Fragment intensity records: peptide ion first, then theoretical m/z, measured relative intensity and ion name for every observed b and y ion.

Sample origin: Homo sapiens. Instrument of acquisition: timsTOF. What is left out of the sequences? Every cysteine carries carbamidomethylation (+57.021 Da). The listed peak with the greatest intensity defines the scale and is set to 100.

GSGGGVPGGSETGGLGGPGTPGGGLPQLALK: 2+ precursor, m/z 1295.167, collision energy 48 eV
260.197  87 [y(2)]
569.268  56 [b(8)]
626.289  20 [b(9)]
669.429  77 [y(6)]
839.535  43 [y(8)]
1050.631  100 [y(11)]
1208.700  65 [y(13)]
1305.753  40 [y(14)]
1381.634  37 [b(18)]
1539.703  25 [b(20)]

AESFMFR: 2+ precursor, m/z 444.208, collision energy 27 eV
322.187  17 [y(2)]
453.228  14 [y(3)]
566.228  10 [b(5)]
600.296  33 [y(4)]
687.328  100 [y(5)]
816.371  14 [y(6)]

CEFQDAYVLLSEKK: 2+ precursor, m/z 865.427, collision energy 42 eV
275.208  35 [y(2)]
290.081  100 [b(2)]
404.250  55 [y(3)]
437.149  19 [b(3)]
491.282  84 [y(4)]
565.208  31 [b(4)]
604.366  48 [y(5)]
680.234  34 [b(5)]
717.451  65 [y(6)]
751.272  30 [b(6)]
816.519  73 [y(7)]
914.335  17 [b(7)]
979.582  54 [y(8)]
1013.403  48 [b(8)]
1050.619  30 [y(9)]
1126.487  32 [b(9)]
1165.646  15 [y(10)]
1239.571  35 [b(10)]
1293.705  46 [y(11)]
1326.604  23 [b(11)]
1440.773  31 [y(12)]

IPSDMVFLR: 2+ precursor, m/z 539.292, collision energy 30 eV
288.203  100 [y(2)]
298.176  53 [b(3)]
435.271  86 [y(3)]
534.340  81 [y(4)]
544.244  50 [b(5)]
665.380  45 [y(5)]
780.407  67 [y(6)]
790.380  25 [b(7)]
867.439  61 [y(7)]
964.492  39 [y(8)]

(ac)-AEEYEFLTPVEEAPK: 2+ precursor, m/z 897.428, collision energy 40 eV
243.098  35 [b(2)]
315.203  53 [y(3)]
372.140  46 [b(3)]
444.245  25 [y(4)]
535.203  100 [b(4)]
573.288  15 [y(5)]
664.246  83 [b(5)]
769.409  65 [y(7)]
811.314  31 [b(6)]
870.457  79 [y(8)]
924.399  17 [b(7)]
983.541  18 [y(9)]
1025.446  22 [b(8)]
1130.609  37 [y(10)]
1259.652  27 [y(11)]
1422.715  17 [y(12)]
1550.690  12 [b(13)]
1551.758  26 [y(13)]

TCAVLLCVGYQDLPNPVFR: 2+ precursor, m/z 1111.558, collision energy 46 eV
322.187  57 [y(2)]
333.123  32 [b(3)]
421.256  45 [y(3)]
432.191  42 [b(4)]
518.309  57 [y(4)]
545.275  35 [b(5)]
632.352  23 [y(5)]
658.359  66 [b(6)]
729.404  100 [y(6)]
818.390  26 [b(7)]
842.488  35 [y(7)]
917.458  28 [b(8)]
957.515  31 [y(8)]
974.480  71 [b(9)]
1085.574  37 [y(9)]
1137.543  55 [b(10)]
1248.637  32 [y(10)]
1265.602  37 [b(11)]
1305.659  48 [y(11)]
1404.727  46 [y(12)]
1564.758  35 [y(13)]
1677.842  22 [y(14)]

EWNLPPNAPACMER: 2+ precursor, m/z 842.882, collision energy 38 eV
316.129  82 [b(2)]
430.172  57 [b(3)]
543.256  93 [b(4)]
595.233  100 [y(4)]
640.309  45 [b(5)]
737.362  62 [b(6)]
763.323  89 [y(6)]
834.360  61 [y(7)]
851.405  32 [b(7)]
922.442  60 [b(8)]
948.403  49 [y(8)]
1045.455  98 [y(9)]
1142.508  34 [y(10)]
1250.562  45 [b(11)]

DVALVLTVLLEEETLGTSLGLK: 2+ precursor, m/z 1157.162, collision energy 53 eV
260.197  22 [y(2)]
286.140  24 [b(3)]
317.218  37 [y(3)]
399.224  22 [b(4)]
430.302  22 [y(4)]
498.292  61 [b(5)]
517.334  35 [y(5)]
611.376  33 [b(6)]
618.382  12 [y(6)]
675.404  100 [y(7)]
712.424  55 [b(7)]
788.488  22 [y(8)]
811.492  27 [b(8)]
889.535  23 [y(9)]
924.576  29 [b(9)]
1018.578  29 [y(10)]
1037.661  14 [b(10)]
1147.620  11 [y(11)]
1166.703  17 [b(11)]
1276.663  13 [y(12)]
1295.746  11 [b(12)]
1389.747  11 [y(13)]
1424.788  10 [b(13)]
1502.831  21 [y(14)]
1695.942  16 [b(16)]

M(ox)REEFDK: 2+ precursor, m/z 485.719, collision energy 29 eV
262.140  64 [y(2)]
409.208  83 [y(3)]
433.186  36 [b(3)]
538.251  26 [y(4)]
562.229  100 [b(4)]
667.293  56 [y(5)]
709.297  27 [b(5)]
824.324  91 [b(6)]

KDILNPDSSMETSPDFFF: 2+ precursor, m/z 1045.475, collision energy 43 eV
313.155  74 [y(2)]
357.213  42 [b(3)]
460.223  47 [y(3)]
470.297  68 [b(4)]
575.250  35 [y(4)]
584.340  100 [b(5)]
672.303  84 [y(5)]
681.393  51 [b(6)]
759.335  48 [y(6)]
796.420  37 [b(7)]
860.383  31 [y(7)]
883.452  37 [b(8)]
970.484  17 [b(9)]
989.425  18 [y(8)]
1101.525  42 [b(10)]
1120.466  41 [y(9)]
1230.567  22 [b(11)]
1294.530  16 [y(11)]
1331.615  34 [b(12)]
1418.647  20 [b(13)]
1506.609  13 [y(13)]
1620.652  18 [y(14)]
1630.726  15 [b(15)]

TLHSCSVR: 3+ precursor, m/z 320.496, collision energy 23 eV
274.187  45 [y(2)]
352.198  22 [b(3)]
361.219  27 [y(3)]
373.174  50 [y(6)²⁺]
521.250  50 [y(4)]
608.282  100 [y(5)]
745.341  18 [y(6)]

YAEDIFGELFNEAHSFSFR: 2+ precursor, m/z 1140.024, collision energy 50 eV
409.219  76 [y(3)]
479.177  63 [b(4)]
556.288  100 [y(4)]
592.261  63 [b(5)]
643.320  73 [y(5)]
739.330  50 [b(6)]
780.379  59 [y(6)]
851.416  30 [y(7)]
980.458  42 [y(8)]
1038.478  64 [b(9)]
1094.501  29 [y(9)]
1241.570  28 [y(10)]
1354.654  32 [y(11)]
1540.718  52 [y(13)]
1687.786  28 [y(14)]

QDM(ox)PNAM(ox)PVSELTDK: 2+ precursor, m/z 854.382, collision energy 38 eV
363.187  84 [y(3)]
391.128  98 [b(3)]
476.271  82 [y(4)]
605.314  90 [y(5)]
673.261  84 [b(6)]
692.346  64 [y(6)]
820.296  60 [b(7)]
888.467  50 [y(8)]
1035.503  53 [y(9)]
1106.540  44 [y(10)]
1317.635  100 [y(12)]
1345.576  58 [b(12)]

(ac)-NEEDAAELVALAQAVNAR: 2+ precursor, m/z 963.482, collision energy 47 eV
360.199  35 [y(3)]
415.146  49 [b(3)]
459.267  31 [y(4)]
530.173  80 [b(4)]
530.305  25 [y(5)]
601.210  100 [b(5)]
658.363  54 [y(6)]
672.247  29 [b(6)]
729.400  55 [y(7)]
801.290  60 [b(7)]
842.484  56 [y(8)]
913.521  53 [y(9)]
914.374  43 [b(8)]
1012.590  21 [y(10)]
1013.442  21 [b(9)]
1084.479  21 [b(10)]
1125.674  27 [y(11)]
1254.716  18 [y(12)]
1325.754  18 [y(13)]
1467.696  21 [b(14)]